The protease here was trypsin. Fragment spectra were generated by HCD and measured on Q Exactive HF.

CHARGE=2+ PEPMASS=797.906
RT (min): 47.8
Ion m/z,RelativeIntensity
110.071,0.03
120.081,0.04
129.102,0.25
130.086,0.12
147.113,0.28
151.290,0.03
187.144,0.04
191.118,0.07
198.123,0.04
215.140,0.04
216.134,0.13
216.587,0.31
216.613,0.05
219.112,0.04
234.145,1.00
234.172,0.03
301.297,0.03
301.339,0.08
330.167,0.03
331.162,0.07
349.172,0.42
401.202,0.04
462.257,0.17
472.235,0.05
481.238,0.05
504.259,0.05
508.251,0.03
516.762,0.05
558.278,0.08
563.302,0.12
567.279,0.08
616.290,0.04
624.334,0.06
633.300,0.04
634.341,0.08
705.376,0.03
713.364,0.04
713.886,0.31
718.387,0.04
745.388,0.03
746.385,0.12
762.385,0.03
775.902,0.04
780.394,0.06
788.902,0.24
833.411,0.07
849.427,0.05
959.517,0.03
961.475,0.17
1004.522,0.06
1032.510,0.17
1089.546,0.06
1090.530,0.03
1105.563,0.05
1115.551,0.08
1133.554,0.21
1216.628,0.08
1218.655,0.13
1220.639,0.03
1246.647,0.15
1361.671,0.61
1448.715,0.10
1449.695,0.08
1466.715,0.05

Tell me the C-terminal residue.
Lysine, i.e. K.

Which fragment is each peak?
147.113 = y1; 234.145 = y2; 349.172 = y3; 462.257 = y4; 563.302 = y5; 634.341 = y6; 762.385 = y7; 849.427 = y8; 624.334 = y11++; 219.112 = b2; 504.259 = b4; 633.300 = b5; 746.385 = b6; 833.411 = b7; 961.475 = b8; 481.238 = b8++; 1032.510 = b9; 516.762 = b9++; 1133.554 = b10; 567.279 = b10++; 1246.647 = b11; 1361.671 = b12; 1448.715 = b13; 129.102 = y1-H2O; 130.086 = y1-NH3; 216.134 = y2-H2O; 331.162 = y3-H2O; 472.235 = b8-H2O++; 508.251 = b9-NH3++; 1115.551 = b10-H2O; 558.278 = b10-H2O++; 191.118 = a2; 718.387 = a6; 1004.522 = a9; 1105.563 = a10; 1218.655 = a11; 788.902 = parent-H2O++; 187.144 = internal TI-CO; 215.140 = internal TI; 330.167 = internal ELS; 401.202 = internal ATID; 120.081 = imm. F

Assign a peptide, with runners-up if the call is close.
AFERELSQATIDSK (99%)